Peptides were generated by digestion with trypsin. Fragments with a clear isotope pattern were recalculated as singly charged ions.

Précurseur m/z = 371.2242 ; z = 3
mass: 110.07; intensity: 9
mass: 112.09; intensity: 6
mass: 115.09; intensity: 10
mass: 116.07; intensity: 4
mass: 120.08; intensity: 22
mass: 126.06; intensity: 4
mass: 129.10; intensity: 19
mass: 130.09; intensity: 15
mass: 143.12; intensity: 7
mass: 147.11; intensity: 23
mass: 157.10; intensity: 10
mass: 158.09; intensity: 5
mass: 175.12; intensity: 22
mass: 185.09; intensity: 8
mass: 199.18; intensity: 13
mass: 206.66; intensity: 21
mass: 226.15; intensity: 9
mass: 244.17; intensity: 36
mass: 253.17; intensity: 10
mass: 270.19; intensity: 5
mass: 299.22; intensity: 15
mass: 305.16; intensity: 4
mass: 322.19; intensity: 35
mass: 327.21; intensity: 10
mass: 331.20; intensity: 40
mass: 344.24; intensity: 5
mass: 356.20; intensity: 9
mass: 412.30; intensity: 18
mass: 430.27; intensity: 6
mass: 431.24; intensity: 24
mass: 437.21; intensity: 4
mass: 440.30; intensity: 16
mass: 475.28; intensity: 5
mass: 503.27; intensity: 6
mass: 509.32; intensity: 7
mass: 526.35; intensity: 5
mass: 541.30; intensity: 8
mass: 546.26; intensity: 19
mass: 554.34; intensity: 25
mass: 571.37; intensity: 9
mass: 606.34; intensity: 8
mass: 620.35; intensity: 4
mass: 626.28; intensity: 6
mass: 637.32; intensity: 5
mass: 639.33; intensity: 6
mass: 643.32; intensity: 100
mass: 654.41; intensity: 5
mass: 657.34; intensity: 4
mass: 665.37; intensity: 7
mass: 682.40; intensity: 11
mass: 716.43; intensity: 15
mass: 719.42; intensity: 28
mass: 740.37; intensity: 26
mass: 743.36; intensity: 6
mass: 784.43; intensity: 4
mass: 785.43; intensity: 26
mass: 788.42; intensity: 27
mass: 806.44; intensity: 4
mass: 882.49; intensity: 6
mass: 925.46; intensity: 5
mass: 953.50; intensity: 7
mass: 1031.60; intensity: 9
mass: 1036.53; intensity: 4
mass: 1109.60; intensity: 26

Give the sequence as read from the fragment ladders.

Given a precursor m/z of 371.2242 and a charge of 3+, the neutral mass equals 1110.651 Da.

In the y series, reading runs from the C-terminus and begins at water plus a proton (19.018):
y1 147.11: +128.09 = K
y2 244.17: +97.06 = P
y3 331.20: +87.03 = S
y4 430.27: +99.07 = V
What is left from the last y ion to MH+: 681.39 = a gap, not read here

b series from the N-terminal end, starting value H+ (1.007):
b2 270.19: +269.18 = a gap that could be L/I + R
b3 327.21: +57.02 = G
b4 440.30: +113.09 = L/I
b5 554.34: +114.04 = N
b6 682.40: +128.06 = Q

Together the steps give [269.18]GLNQVSPK, with each open stretch written as its mass. L stands for leucine or isoleucine, which have the same mass.

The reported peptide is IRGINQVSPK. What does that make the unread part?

269.18 Da is IR, whose residues add up to 269.185.
Calculated mass 1110.651 Da; observed 1110.651 Da.

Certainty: 99%
Explained peaks:
112.09  R-NH3 immonium
129.10  y1-H2O+
130.09  y1-NH3+
147.11  y1+
157.10  y3-H2O++
226.15  y2-H2O+
244.17  y2+
253.17  b2-NH3+
270.19  b2+
299.22  a3+
327.21  b3+
331.20  y3+
412.30  a4+
430.27  y4+
440.30  b4+
526.35  a5+
541.30  y5-NH3+
554.34  b5+
654.41  a6+
665.37  b6-NH3+
682.40  b6+